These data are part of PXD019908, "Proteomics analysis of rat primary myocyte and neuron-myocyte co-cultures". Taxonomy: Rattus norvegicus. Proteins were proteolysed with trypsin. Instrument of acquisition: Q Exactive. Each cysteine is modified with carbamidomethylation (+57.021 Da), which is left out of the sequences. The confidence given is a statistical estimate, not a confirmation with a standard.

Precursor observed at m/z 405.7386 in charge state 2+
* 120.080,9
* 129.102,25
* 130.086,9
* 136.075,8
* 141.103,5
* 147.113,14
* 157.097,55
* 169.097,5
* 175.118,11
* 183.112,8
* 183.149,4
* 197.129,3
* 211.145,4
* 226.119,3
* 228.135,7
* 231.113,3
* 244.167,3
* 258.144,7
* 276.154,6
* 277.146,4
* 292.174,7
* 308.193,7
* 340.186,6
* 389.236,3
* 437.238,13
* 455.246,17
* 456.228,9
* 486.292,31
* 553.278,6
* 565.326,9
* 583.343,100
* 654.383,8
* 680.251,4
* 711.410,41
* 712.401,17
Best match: VGAPPLEK
P(correct): 99%
PTMs: none; Theoretical neutral mass: 809.4647 Da; Precursor error: -2.5 ppm; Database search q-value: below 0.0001; Taxon: Rattus norvegicus
Labelled peaks:
* 120.080,9 = ?
* 129.102,25 = a2
* 130.086,9 = y1-NH3
* 136.075,8 = ?
* 141.103,5 = AP-CO internal
* 147.113,14 = y1
* 157.097,55 = b2
* 169.097,5 = AP internal
* 175.118,11 = ?
* 183.112,8 = ?
* 183.149,4 = PL-CO internal
* 197.129,3 = ?
* 211.145,4 = PL internal
* 226.119,3 = GAP internal
* 228.135,7 = b3
* 231.113,3 = ?
* 244.167,3 = ?
* 258.144,7 = y2-H2O
* 276.154,6 = y2
* 277.146,4 = ?
* 292.174,7 = y5++
* 308.193,7 = ?
* 340.186,6 = PLE internal
* 389.236,3 = y3
* 437.238,13 = PPLE internal
* 455.246,17 = ?
* 456.228,9 = ?
* 486.292,31 = y4
* 553.278,6 = ?
* 565.326,9 = y5-H2O
* 583.343,100 = y5
* 654.383,8 = y6
* 680.251,4 = ?
* 711.410,41 = y7
* 712.401,17 = ?